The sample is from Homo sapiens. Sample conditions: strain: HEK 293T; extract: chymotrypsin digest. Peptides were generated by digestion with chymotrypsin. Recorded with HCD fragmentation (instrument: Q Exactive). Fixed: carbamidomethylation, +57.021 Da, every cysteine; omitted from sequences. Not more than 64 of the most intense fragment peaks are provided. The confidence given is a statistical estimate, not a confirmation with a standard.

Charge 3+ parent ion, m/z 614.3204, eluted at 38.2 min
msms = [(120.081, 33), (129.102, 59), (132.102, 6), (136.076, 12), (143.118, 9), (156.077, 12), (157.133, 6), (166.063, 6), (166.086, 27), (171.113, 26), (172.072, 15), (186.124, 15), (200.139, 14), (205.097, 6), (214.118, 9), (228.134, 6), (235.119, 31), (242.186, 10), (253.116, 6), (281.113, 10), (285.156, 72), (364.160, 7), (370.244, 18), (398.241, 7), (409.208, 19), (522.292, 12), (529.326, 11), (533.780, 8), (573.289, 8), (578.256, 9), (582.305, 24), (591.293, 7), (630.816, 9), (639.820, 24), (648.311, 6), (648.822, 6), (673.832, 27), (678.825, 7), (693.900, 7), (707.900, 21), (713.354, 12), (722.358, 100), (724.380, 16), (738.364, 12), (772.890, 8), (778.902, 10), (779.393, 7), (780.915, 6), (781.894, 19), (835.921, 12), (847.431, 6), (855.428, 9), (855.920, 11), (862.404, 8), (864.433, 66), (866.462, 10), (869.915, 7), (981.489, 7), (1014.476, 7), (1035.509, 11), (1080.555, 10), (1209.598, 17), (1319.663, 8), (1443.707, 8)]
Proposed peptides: {"IGNLPHEVDKSELKDF": "99%"}
Mods: none
Formula: C82H129N21O27
Intensity explained: 64%
Bond coverage: 14 of 15
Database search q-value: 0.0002
Source protein: Ras GTPase-activating protein-binding protein 1 (G3BP1, Q13283)
Measured neutral mass: 1839.939 Da
Order taken from the database: S11-E12
Fragment matches:
  120.081 imm. F
  143.118 a2
  166.086 y1
  171.113 b2
  172.072 internal GN
  200.139 internal NL-CO
  228.134 internal NL
  235.119 internal PH
  242.186 internal LK
  281.113 y2
  285.156 b3
  364.160 internal PHE
  370.244 a4
  398.241 b4
  409.208 y3
  522.292 y4
  578.256 internal PHEVD
  673.832 y11++
  713.354 y12-H2O++
  722.358 y12++
  738.364 y6
  778.902 y13++
  780.915 b14++
  835.921 y14++
  855.428 y15-H2O++
  855.920 y15-NH3++
  864.433 y15++
  866.462 y7
  981.489 y8
  1080.555 y9
  1209.598 y10
  1319.663 b12
  1443.707 y12